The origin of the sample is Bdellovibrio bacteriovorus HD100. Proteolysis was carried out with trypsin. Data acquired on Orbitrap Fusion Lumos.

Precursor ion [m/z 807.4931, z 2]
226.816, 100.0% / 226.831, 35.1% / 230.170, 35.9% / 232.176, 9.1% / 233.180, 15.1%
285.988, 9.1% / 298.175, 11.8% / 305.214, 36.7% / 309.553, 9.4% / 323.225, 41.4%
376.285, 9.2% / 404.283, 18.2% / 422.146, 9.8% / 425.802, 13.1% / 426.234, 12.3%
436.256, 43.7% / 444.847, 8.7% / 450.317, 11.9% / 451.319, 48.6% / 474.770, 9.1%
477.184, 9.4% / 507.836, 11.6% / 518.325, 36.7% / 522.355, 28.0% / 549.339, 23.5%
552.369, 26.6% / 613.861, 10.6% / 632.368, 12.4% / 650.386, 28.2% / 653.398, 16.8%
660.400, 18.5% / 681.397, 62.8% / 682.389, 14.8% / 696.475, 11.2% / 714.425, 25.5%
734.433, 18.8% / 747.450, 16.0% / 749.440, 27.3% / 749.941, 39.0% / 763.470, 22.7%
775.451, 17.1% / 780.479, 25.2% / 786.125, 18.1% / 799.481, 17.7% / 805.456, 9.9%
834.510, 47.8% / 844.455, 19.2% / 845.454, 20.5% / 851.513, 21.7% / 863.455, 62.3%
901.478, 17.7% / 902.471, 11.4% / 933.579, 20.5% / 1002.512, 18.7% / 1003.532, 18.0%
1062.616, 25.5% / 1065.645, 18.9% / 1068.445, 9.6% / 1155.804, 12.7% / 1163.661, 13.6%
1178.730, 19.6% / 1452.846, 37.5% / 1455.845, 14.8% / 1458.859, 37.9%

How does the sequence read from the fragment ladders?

The precursor appears at m/z 807.4931 with charge 2+; its neutral mass is 1612.972 Da.

The y series goes from the C-terminus, and its starting value is water plus a proton (19.018):
y1 451.319: +432.301 = K(+304.21)
y2 552.369: +101.050 = T
y4 780.479: +228.110 = perhaps D + L/I, or E + V, or M + P (order unknown)
y5 851.513: +71.034 = A
y7 1065.645: +214.132 = perhaps L/I + T (order unknown)
y8 1178.730: +113.085 = L/I
MH+ - last y ion: 435.25 = M with the terminal +304.21

b ions read from the N-terminal end; the starting point is a proton (1.007):
b1 436.256: +435.249 = M with the terminal +304.21
b2 549.339: +113.083 = L/I
b3 650.386: +101.047 = T
b4 763.470: +113.084 = L/I
b5 834.510: +71.040 = A
b6 933.579: +99.069 = V
b7 1062.616: +129.037 = E
b8 1163.661: +101.045 = T
Subtracting water and the last b ion from MH+: 432.31 = K(+304.21)

Matched to [TMTpro]-MLTLAVETK[TMTpro], 1612.972 Da calc. Caveat: nothing in these steps tells L from I.

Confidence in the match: 99%
Fragment ions:
451.32: y1
552.37: y2
780.48: y4
851.51: y5
1065.65: y7
1178.73: y8
436.26: b1
549.34: b2
650.39: b3
763.47: b4
834.51: b5
933.58: b6
1062.62: b7
1163.66: b8
632.37: b3-H2O
305.21: cleaved tag